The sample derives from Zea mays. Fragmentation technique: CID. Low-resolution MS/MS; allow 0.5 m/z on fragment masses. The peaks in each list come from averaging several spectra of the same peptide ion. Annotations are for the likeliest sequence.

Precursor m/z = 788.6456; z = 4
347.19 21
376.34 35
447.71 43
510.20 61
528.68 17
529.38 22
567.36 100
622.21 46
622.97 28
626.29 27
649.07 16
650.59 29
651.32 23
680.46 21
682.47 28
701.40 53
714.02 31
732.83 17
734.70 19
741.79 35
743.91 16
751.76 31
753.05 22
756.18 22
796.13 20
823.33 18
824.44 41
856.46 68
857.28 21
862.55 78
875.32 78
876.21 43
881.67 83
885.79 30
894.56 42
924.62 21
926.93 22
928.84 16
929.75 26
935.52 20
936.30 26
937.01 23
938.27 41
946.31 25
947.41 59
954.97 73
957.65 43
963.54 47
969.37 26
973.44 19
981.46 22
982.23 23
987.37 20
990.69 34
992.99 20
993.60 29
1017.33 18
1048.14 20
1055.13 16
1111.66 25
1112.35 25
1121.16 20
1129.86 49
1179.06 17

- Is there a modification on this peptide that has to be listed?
  Yes, it carries a TMT 6/10/11-plex tag on the N-terminus and carbamidomethylation on C20.

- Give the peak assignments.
  - 347.19: y3 +TAR
- 510.20: y4 +Y
- 567.36: y5 +G
- 680.46: y6 +L
- 376.34: y7(2+) +A
- 926.93: y16(2+)
- 954.97: y17(2+) +G
- 990.69: y18(2+) +A
- 1048.14: y19(2+) +D
- 1129.86: y20(2+) +Y
- 1179.06: y21(2+) +V
- 682.47: b5
- 894.56: b7 +LV
- 947.41: b16(2+)

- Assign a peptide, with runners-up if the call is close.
  [TMT6plex]-ALNPGLVYDAGTDDYVSFLC[Carbamidomethyl]ALGYTAR
Match probability: 0.99

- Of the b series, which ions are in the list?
  b5, b7 and b16.

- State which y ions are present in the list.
  y3, y4, y5, y6, y7, y16, y17, y18, y19, y20 and y21.

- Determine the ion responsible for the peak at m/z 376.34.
  That peak, m/z 376.34, is y7(2+): the last 7 residues (ALGYTAR), charge 2+.